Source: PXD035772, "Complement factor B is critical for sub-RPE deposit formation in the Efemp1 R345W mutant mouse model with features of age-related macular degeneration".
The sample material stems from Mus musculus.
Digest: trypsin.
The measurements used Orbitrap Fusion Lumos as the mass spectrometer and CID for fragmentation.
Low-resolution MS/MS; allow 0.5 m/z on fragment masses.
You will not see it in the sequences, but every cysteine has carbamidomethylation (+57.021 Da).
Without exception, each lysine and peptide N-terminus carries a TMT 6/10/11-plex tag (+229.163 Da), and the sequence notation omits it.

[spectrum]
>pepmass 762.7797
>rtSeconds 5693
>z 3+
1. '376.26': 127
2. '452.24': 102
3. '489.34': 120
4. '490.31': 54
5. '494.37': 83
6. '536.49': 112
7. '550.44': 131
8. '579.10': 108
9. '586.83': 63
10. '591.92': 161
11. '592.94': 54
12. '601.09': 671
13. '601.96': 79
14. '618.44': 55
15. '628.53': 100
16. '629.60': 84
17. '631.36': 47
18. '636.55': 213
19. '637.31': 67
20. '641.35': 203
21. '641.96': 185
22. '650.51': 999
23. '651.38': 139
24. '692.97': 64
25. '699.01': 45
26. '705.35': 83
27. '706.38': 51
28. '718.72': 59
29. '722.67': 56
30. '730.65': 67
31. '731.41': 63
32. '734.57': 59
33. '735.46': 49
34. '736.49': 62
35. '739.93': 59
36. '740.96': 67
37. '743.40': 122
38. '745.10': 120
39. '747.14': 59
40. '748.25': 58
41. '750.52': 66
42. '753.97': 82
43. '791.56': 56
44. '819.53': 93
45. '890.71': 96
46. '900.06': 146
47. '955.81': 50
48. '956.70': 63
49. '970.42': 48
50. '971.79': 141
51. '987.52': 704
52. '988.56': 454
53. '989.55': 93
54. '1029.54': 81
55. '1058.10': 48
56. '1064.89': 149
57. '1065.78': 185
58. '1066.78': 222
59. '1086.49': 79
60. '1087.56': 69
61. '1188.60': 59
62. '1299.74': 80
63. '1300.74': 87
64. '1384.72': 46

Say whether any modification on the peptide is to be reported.
No.

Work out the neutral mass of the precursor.
Take the m/z, subtract 1.00728, multiply what remains by 3, and you get 2285.317 Da.

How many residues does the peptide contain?
15 residues in total.

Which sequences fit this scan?
1. DSNKPVTVPANSEIK, 99%

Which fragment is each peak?
y1 376.26
b4++ 452.24
y2 489.34
y2 M+1 490.31
y7++ 494.37
b6++ 550.44
b7-H2O++ 591.92
b7++ 601.09
y3 618.44
b8-H2O++ 641.35
b8++ 650.51
b9++ 699.01
y4 705.35
b10++ 734.57
b11++ 791.56
y5 819.53
b13-H2O++ 890.71
y14++ 971.79
y7 987.52
y7 M+1 988.56
y8 1086.49
y8 M+1 1087.56
b8 1299.74

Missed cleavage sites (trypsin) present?
No missed sites.

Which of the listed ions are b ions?
b4, b6, b7, b8, b9, b10 and b11.

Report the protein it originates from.
Zinc finger protein 638 (Znf638, Q61464), residues 852 to 866 (not unique: other genes encoding it, 1).